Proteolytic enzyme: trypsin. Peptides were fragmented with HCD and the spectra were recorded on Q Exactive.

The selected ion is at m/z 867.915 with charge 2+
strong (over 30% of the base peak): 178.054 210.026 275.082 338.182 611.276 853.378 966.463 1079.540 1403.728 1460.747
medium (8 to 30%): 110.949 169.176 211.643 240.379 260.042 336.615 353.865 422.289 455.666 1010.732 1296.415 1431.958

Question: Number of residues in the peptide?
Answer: Peptide length = 15 residues.

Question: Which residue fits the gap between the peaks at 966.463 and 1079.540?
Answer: The spacing comes out at 113.077. That corresponds to leucine or isoleucine (L/I), residue mass 113.084.

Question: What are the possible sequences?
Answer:
  NC(cam)GPNLLLNQTGDYR (secure)

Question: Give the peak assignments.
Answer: 275.08 b2 | 338.18 y2 | 611.28 y5 | 853.38 y7 | 966.46 y8 | 1079.54 y9 | 1403.73 y12 | 1460.75 y13

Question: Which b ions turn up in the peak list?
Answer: b2.

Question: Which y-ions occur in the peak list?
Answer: y2, y5, y7, y8, y9, y12 and y13.

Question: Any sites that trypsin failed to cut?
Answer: Zero missed sites.

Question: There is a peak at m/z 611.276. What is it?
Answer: Identity of m/z 611.276: y5 - the last 5 residues (TGDYR), charge 1+.